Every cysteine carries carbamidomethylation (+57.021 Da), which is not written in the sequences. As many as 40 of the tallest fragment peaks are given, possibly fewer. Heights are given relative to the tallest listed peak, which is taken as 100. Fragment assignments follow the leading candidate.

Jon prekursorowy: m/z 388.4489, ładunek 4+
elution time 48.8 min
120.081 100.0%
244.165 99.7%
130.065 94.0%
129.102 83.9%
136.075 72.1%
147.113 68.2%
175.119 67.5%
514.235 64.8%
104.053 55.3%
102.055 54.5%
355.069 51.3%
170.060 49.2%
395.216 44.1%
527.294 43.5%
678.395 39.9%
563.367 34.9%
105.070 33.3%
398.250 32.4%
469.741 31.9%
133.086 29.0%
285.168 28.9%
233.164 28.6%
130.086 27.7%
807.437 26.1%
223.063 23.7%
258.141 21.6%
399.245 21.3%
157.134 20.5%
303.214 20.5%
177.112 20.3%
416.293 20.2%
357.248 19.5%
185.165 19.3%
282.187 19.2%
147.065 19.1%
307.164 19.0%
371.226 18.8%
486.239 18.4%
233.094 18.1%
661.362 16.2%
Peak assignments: 175.119 y1 +R, 303.214 y2 +K, 416.293 y3 +L, 563.367 y4 +F, 282.187 y4(2+), 678.395 y5 +D, 807.437 y6 +E, 469.741 y7(2+) +M, 514.235 b4, 661.362 y5-NH3, 395.216 y6-H2O(2+), 486.239 a4, 102.055 imm(E), 104.053 imm(M), 120.081 imm(F)
Proposed peptide: NRENVMEDFLKR, confident
Share of listed intensity explained: 39%; Backbone bonds with an ion: 8 of 11; Source protein: 6-phosphofructo-2-kinase/fructose-2,6-bisphosphatase 2 (PFKFB2, O60825); Location: 182-193; Measured neutral mass: 1549.766 Da; Residues whose order the peaks leave open: N1-N4

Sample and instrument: The sample was sourced from Homo sapiens. Recorded for this sample: material: ejaculated spermatozoa. The peptides come from proteins digested with trypsin. Fragmentation | HCD.